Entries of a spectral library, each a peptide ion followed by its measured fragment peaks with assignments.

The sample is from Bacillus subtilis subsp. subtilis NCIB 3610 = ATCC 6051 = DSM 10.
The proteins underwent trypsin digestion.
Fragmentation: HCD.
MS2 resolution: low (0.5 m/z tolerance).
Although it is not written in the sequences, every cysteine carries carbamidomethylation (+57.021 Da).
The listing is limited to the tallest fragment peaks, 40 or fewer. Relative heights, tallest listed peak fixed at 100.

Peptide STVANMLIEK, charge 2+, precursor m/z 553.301
201.1 9
242.1 11
243.1 9
246.1 8
258.2 18
270.1 46 [b3-H2O]
271.0 7
276.1 23 [y2]
285.2 8
287.2 8
288.1 11 [b3]
317.1 22 [y5^2]
341.1 9 [b4-H2O]
358.1 9
359.3 25 [b4]
389.2 28 [y3]
413.1 8
422.7 8
430.2 26
464.2 13
502.2 19 [y4]
529.2 11
543.3 10
544.4 15 [prec-H2O^2]
579.4 8
633.2 17 [y5]
684.3 14
707.3 8
719.9 11
747.3 44 [y6]
748.4 11 [y6 M+1]
793.3 8
818.4 100 [y7]
819.5 36 [y7 M+1]
828.9 11
844.3 9
917.4 59 [y8]
918.7 19
971.9 8
1101.6 10
P(correct): 0.99